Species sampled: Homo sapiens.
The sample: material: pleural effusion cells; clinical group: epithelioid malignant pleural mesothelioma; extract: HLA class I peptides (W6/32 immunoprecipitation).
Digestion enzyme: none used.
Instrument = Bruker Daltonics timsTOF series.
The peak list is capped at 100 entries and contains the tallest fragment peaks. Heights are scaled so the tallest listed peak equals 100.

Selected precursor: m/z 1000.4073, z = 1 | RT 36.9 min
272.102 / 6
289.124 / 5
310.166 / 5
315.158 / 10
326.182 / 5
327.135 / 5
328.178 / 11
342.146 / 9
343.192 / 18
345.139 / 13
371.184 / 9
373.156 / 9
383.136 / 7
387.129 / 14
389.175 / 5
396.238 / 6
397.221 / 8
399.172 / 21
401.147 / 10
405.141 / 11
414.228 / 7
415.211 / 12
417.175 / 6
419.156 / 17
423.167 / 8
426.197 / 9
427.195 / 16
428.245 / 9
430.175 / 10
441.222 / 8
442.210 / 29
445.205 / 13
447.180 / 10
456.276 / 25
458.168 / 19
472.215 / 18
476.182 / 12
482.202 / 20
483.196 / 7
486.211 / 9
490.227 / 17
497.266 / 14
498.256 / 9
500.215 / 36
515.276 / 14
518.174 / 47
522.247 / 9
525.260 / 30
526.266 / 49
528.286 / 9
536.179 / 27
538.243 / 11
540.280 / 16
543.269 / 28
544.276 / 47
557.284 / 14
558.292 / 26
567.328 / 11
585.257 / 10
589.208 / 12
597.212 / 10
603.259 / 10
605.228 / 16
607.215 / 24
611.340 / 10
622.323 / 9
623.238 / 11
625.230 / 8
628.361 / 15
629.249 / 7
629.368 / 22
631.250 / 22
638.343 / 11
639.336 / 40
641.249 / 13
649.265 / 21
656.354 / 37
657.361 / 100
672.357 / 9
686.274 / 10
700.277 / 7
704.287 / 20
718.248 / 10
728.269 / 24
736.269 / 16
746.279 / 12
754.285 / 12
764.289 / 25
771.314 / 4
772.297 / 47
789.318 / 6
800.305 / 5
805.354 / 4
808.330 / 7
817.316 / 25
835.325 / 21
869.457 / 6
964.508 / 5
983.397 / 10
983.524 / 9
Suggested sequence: EVMGTMDAF
Match confidence: firm, 99%
Next best: none in contention
Elemental formula: C42H65N9O15S2
Calculated mass: 999.4042 Da
Error: -4.1 ppm
Bonds covered: 7 of 8
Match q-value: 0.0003
Protein: Transcription factor SOX-8 (SOX8, P57073)
Protein positions: 272-280
Species: Homo sapiens
Precursor neutral mass: 999.400 Da
Residues the ladder does not order: E1-V2
Annotation: b4-H2O at 399.172; b4 at 417.175; y4 at 483.196; b5-H2O at 500.215; y6-H2O at 623.238; b6-H2O at 631.250; y6 at 641.249; b6 at 649.265; b7-H2O at 746.279; y7-H2O at 754.285; b7 at 764.289; y7 at 772.297; b8-H2O at 817.316; b8 at 835.325; p-NH3 at 983.397